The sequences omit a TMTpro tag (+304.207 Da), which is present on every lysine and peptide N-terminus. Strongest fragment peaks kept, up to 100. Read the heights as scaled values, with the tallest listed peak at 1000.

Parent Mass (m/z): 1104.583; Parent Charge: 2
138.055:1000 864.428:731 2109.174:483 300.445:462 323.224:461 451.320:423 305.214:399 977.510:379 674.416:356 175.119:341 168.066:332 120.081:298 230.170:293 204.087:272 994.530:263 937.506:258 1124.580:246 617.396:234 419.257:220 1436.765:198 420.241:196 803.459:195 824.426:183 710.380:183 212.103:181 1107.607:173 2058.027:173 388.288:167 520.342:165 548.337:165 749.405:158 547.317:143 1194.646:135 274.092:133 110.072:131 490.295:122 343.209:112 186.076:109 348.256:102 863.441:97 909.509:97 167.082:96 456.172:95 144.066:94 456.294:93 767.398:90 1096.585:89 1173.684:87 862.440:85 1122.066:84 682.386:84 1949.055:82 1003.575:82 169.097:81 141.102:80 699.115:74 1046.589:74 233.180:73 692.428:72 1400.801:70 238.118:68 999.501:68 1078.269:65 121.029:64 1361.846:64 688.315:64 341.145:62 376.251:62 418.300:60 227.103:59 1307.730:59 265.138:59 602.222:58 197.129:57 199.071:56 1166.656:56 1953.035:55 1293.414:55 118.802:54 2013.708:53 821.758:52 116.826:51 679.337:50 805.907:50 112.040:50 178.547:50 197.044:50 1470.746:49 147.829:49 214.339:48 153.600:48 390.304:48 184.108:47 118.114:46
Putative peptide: NAGYGGLGLSIEGPS(+79.97)K
Match confidence: confident, 99%
Could also be: none
Molecular formula: C82[13C]14H157N20[15N]4O32P
Monoisotopic mass: 2207.1484 Da
Cleavages seen: 13 of 15
Source protein: Filamin-C (FLNC, Q14315)
Species: Homo sapiens
Measured neutral mass: 2207.151 Da
Residues the ladder does not order: G13-S15
Fragment ions:
tag ion 305.214
b1 419.257
y1 451.320
b2 490.295
y2-H3PO4 520.342
b3 547.317
y3-H3PO4 617.396
y4-H3PO4 674.416
a4 682.386
b4 710.380
b5 767.398
y5-H3PO4 803.459
b6 824.426
a7 909.509
b7 937.506
b8-NH3 977.510
b8 994.530
y7-H3PO4 1003.575
b9 1107.607
a10 1166.656
y9-H3PO4 1173.684
b10 1194.646
b11 1307.730
y12-H3PO4 1400.801
b12 1436.765

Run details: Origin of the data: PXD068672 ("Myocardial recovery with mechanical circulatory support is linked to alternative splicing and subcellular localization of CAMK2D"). Sample species: Homo sapiens. The sample: material: left ventricular myocardium. Protease for the digest: trypsin. Instrument: Q Exactive HF-X. Multiply charged fragments may be listed at their singly charged m/z, since the data were charge-deconvoluted.